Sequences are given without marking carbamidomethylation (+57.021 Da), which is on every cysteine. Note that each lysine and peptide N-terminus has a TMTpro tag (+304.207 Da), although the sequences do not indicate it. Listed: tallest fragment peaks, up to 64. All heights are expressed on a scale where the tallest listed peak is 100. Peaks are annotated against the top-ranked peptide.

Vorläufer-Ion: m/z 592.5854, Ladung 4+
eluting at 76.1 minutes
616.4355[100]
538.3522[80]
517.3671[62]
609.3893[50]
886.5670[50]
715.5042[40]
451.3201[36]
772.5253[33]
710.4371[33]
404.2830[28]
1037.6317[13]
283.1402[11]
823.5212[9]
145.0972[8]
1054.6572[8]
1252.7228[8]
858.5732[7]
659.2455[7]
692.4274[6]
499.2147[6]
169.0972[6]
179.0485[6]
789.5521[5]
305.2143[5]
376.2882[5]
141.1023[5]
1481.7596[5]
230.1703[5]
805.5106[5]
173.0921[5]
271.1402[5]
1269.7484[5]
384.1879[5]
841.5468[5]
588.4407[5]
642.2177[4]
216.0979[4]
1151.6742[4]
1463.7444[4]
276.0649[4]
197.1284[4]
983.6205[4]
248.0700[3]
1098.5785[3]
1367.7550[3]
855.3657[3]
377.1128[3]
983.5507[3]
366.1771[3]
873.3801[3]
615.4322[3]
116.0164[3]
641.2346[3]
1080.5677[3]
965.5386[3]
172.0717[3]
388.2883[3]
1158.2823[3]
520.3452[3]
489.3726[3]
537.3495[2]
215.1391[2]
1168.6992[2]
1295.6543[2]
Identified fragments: y1+ +K = 451.3201, y2+ +S = 538.3522, y3+ +A = 609.3893, y4+ +T = 710.4371, y5+ +L = 823.5212, y6+ +C = 983.5507, y7+ +N[Deamidated] = 1098.5785, y11+ = 1481.7596, b1+ +V = 404.2830, b2+ +I = 517.3671, b3+ +V = 616.4355, b4+ +V = 715.5042, b5+ +G = 772.5253, b6+ +N = 886.5670, b7+ +P = 983.6205, b8+ +A = 1054.6572, b9+ +N = 1168.6992, b10+ +T = 1269.7484, y2-H2O+ = 520.3452, y4-H2O+ = 692.4274, y5-H2O+ = 805.5106, y6-H2O+ = 965.5386, y7-H2O+ = 1080.5677, y9-H2O+ = 1295.6543, y11-H2O+ = 1463.7444, b8-NH3+ = 1037.6317, b9-NH3+ = 1151.6742, b10-NH3+ = 1252.7228, b11-NH3+ = 1367.7550, a1+ = 376.2882, a2+ = 489.3726, a3+ = 588.4407, a6+ = 858.5732, internal PA-CO = 141.1023, internal TA-CO = 145.0972, internal PA = 169.0972, internal GN = 172.0717, internal TA = 173.0921, internal LT-H2O = 197.1284, internal LT = 215.1391, internal NT = 216.0979, internal N[Deamidated]C-CO = 248.0700, internal VGN = 271.1402, internal N[Deamidated]C = 276.0649, internal NPA = 283.1402, internal TN[Deamidated]C = 377.1128, internal PANT = 384.1879, internal PANTN[Deamidated] = 499.2147, internal PANTN[Deamidated]C = 659.2455, tag ion = 305.2143
Assignment: VIVVGNPANTN[Deamidated]CLTASK
Chance of being right: 95%
Other possibilities: n/a
Mods: deamidation on N11 | Elemental formula: C90[13C]14H177N23[15N]4O32S | Calculated monoisotopic mass: 2366.3125 Da | Explained intensity: 93% | Backbone bonds with an ion: 16 of 16 | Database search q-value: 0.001 | Protein match: Malate dehydrogenase, cytoplasmic (Mdh1, O88989) | Position in protein: 126-142 | Residues the ladder does not order: none

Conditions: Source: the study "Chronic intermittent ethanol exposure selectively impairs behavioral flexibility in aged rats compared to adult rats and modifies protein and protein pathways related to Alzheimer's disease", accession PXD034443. Biological source: Rattus norvegicus. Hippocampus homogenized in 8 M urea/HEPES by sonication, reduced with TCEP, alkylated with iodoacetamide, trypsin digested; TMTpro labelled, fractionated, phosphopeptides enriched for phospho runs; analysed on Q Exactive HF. For digestion, trypsin was used. What were the spectra measured on? Q Exactive HF.